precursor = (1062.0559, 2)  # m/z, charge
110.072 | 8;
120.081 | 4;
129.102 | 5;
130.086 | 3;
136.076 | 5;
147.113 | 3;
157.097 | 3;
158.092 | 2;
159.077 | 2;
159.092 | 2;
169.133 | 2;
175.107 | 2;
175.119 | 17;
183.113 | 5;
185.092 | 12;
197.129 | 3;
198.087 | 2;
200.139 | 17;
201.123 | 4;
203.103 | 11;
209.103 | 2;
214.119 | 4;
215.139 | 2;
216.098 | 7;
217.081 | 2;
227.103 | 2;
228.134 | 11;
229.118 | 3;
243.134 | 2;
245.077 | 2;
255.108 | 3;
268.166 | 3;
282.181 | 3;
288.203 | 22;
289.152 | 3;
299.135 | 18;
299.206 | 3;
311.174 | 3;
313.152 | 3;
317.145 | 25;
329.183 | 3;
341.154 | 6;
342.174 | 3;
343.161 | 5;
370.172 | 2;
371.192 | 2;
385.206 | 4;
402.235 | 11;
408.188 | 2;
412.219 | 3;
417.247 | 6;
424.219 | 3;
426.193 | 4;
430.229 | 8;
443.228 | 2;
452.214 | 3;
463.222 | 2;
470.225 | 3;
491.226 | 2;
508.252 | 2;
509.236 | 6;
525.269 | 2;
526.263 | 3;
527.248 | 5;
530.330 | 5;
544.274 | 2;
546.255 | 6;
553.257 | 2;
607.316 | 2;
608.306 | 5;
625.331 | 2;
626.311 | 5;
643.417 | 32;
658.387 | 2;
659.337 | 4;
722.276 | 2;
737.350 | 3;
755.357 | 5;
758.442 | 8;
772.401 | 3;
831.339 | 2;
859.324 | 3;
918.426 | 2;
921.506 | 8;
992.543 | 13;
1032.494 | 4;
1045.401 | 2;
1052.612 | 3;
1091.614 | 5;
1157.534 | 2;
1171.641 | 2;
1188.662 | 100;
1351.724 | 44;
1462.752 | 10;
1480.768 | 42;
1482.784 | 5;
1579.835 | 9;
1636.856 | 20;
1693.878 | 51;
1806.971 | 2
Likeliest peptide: TTNIGGVEYPVAYDIIELR
Confidence: 99%
Modified residues: none | Molecular formula: C96H151N23O31 | Error: +1.2 ppm | Measured neutral mass: 2122.097 Da | Order not shown by the fragments: none
Assigned peaks: {"129.102": "internal GV-CO", "136.076": "imm Y", "157.097": "internal GV", "158.092": "y1-NH3", "169.133": "internal PV-CO", "175.107": "a2", "175.119": "y1", "185.092": "b2-H2O", "197.129": "internal PV", "198.087": "internal TN-H2O", "200.139": "internal NI-CO", "201.123": "internal VE-CO", "203.103": "b2", "214.119": "internal GGV", "215.139": "internal IE-CO", "216.098": "internal TN", "228.134": "internal NI", "229.118": "internal VE", "243.134": "internal IE", "268.166": "internal PVA", "288.203": "y2", "289.152": "a3", "299.135": "b3-H2O", "311.174": "internal TNI-H2O", "317.145": "b3", "329.183": "internal TNI", "342.174": "internal NIGG", "343.161": "internal GGVE", "402.235": "a4", "412.219": "b4-H2O", "417.247": "y3", "430.229": "b4", "463.222": "internal AYDI", "470.225": "b5-NH3", "526.263": "b6-H2O", "527.248": "b6-NH3", "530.330": "y4", "544.274": "b6", "546.255": "internal PVAYD", "625.331": "b7-H2O", "626.311": "b7-NH3", "643.417": "y5", "659.337": "internal PVAYDI", "755.357": "b8-NH3", "758.442": "y6", "918.426": "b9-NH3", "921.506": "y7", "992.543": "y8", "1032.494": "b10", "1091.614": "y9", "1171.641": "y10-NH3", "1188.662": "y10", "1351.724": "y11", "1462.752": "y12-H2O", "1480.768": "y12", "1579.835": "y13", "1636.856": "y14", "1693.878": "y15", "1806.971": "y16"}

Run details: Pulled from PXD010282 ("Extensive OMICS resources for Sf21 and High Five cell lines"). The study's record names Spodoptera frugiperda and Trichoplusia ni. Proteins were cut into peptides with trypsin. Processing: isotope clusters collapsed and converted to charge 1; other peaks left as measured.